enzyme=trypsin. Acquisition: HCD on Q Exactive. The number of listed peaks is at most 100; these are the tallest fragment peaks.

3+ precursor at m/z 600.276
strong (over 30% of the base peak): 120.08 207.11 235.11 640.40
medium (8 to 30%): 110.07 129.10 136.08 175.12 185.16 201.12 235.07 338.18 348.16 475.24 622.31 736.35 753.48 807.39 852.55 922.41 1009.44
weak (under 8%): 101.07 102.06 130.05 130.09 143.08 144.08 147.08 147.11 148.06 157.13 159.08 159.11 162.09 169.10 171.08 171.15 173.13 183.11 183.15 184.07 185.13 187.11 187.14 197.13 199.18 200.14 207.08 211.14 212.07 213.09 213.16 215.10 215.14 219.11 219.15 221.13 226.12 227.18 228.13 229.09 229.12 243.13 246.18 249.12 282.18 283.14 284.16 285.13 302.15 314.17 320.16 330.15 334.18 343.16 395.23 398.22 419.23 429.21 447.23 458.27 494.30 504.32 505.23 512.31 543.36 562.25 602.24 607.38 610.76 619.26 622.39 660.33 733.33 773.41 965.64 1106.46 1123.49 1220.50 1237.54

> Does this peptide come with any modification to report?
No.

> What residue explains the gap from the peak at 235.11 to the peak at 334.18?
Taking the difference yields 99.07, in agreement with valine (V), residue mass 99.07.

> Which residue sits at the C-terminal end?
R, that is, arginine.

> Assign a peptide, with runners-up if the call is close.
#1 SFVDLNNSDANFHYR, 99%

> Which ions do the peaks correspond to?
immonium H	110.07
immonium F	120.08
immonium Y	136.08
y1	175.12
int. VD-28	187.11
int. LN-28	200.14
int. DL-28	201.12
a2	207.11
int. VD	215.10
int. LN	228.13
int. NN	229.09
int. DL	229.12
b2	235.11
int. FH	285.13
b3	334.18
y2	338.18
int. DLN	343.16
int. LNNS	429.21
y3	475.24
y8(2+)	505.23
y9(2+)	562.25
y10-17(2+)	610.76
y10(2+)	619.26
y4	622.31
y12(2+)	733.33
y5	736.35
y6	807.39
y7	922.41
y8	1009.44
y9-17	1106.46
y9	1123.49
y10-17	1220.50
y10	1237.54

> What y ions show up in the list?
y1, y2, y3, y4, y5, y6, y7, y8, y9, y10 and y12.

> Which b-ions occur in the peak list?
b2 and b3.

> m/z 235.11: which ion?
m/z 235.11: b2, the first 2 residues (SF), charge 1+.

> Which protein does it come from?
LD09503p (CG4877, Q95RV6), residues 793 to 807 (not unique: other genes encoding it, 1).